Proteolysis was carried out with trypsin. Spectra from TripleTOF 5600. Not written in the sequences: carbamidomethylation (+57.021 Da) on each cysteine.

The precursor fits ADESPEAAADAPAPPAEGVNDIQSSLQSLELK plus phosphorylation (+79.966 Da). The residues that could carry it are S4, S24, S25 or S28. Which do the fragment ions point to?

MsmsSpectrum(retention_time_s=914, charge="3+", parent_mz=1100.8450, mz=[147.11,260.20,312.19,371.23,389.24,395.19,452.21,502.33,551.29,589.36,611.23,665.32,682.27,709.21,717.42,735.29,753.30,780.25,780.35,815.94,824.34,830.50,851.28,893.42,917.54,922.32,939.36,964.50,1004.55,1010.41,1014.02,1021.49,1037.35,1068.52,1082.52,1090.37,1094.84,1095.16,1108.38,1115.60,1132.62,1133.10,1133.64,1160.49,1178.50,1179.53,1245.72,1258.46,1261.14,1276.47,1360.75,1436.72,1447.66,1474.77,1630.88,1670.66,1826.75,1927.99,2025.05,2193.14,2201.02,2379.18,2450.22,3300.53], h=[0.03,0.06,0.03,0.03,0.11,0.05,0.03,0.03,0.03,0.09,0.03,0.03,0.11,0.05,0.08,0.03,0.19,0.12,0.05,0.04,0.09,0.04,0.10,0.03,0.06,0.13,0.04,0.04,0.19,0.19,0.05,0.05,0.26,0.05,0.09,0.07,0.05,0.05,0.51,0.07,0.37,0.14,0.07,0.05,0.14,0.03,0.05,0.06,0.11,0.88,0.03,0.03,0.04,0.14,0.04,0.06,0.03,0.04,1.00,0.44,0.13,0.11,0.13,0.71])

The peptide is ADES(ph)PEAAADAPAPPAEGVNDIQSSLQSLELK, with the modification on S4. There is a fit between b11 at 1108.38, b13 at 1276.47 and y19 at 2025.05 and S4, and none between b11 at 1108.38, b13 at 1276.47 and y19 at 2025.05 and S24. b11 at 1108.38, b13 at 1276.47 and y19 at 2025.05 will fit S4 but will not fit S25. The signal assigned to b11 at 1108.38, b13 at 1276.47 and y19 at 2025.05 is compatible with S4 and not with S28.

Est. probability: 99%
Peaks accounted for: 147.11 is y1 | 260.20 is y2 | 389.24 is y3 | 502.33 is y4 | 589.36 is y5 | 717.42 is y6 | 830.50 is y7 | 917.54 is y8 | 1004.55 is y9 | 1132.62 is y10 | 1245.72 is y11 | 1360.75 is y12 | 1474.77 is y13 | 1630.88 is y15 | 815.94 is y15^2 | 1927.99 is y18 | 964.50 is y18^2 | 2025.05 is y19 | 2193.14 is y21 | 2379.18 is y23 | 2450.22 is y24 | 1261.14 is y25^2 | 709.21 is b6 | 780.25 is b7 | 851.28 is b8 | 922.32 is b9 | 1037.35 is b10 | 1108.38 is b11 | 1276.47 is b13 | 1670.66 is b17 | 1826.75 is b19 | 371.23 is y3-18 | 1115.60 is y10-17 | 611.23 is b6-98 | 682.27 is b7-98 | 753.30 is b8-98 | 824.34 is b9-98 | 939.36 is b10-98 | 1010.41 is b11-98 | 1090.37 is b11-18 | 1178.50 is b13-98 | 1258.46 is b13-18 | 1094.84 is prec-18^3 | 1095.16 is prec-17^3 | 3300.53 is prec | 395.19 is internal PPAE | 452.21 is internal PPAEG